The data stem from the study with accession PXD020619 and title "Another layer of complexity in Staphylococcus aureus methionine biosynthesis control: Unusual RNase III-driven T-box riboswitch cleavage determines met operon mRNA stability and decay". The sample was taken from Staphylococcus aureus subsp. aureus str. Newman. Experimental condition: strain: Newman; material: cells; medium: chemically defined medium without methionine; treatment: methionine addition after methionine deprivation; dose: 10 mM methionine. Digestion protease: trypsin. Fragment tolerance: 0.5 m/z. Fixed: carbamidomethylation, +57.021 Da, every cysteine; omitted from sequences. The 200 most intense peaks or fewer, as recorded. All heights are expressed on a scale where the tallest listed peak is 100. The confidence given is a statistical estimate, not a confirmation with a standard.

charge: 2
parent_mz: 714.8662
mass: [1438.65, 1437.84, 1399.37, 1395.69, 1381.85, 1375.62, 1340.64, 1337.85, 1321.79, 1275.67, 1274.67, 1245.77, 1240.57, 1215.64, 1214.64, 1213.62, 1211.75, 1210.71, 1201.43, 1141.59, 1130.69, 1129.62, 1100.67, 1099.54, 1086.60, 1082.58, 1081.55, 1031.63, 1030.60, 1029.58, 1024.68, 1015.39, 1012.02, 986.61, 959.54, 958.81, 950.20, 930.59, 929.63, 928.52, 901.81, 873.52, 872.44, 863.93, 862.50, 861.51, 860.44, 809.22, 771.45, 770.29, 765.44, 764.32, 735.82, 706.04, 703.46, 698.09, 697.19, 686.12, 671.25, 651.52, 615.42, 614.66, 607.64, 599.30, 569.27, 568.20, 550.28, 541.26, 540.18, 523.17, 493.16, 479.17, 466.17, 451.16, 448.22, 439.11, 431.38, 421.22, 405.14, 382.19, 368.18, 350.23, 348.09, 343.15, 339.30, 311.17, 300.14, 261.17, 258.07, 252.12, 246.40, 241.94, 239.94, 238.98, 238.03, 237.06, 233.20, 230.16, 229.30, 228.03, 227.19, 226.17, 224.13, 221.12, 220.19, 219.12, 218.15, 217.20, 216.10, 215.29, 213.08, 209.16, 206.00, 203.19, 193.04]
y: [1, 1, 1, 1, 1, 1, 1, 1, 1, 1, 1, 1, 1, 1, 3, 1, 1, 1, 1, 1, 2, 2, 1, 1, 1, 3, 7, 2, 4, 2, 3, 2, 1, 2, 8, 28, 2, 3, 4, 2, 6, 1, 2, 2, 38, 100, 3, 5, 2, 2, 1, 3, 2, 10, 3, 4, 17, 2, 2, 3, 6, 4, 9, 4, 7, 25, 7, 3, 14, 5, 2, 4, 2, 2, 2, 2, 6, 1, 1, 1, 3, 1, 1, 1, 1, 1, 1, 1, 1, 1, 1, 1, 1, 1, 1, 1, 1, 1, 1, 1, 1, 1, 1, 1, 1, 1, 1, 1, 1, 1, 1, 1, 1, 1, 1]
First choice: FAEGYPPTINSPK[+8.0142]
Match confidence: very high, 99%
Formula: C60[13C]6H97N13[15N]2O20 | Error: +0.2 ppm | Bond coverage: 4 of 12 | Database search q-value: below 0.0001 | Protein: Uncharacterized hydrolase SAV1398 (SAV1398, Q99U87) | Neutral mass: 1427.718 Da | Order not fixed by the main ion series: F1-E3, P7-K13
Matched peaks: 431.38 (y8++), 540.18 (a5), 550.28 (b5-H2O), 568.20 (b5), 569.27 (b5 iso1), 706.04 (precursor-H2O++), 764.32 (y7), 765.44 (y7 iso1), 861.51 (y8), 862.50 (y8 iso1), 1024.68 (y9), 1081.55 (y10), 1082.58 (y10 iso1)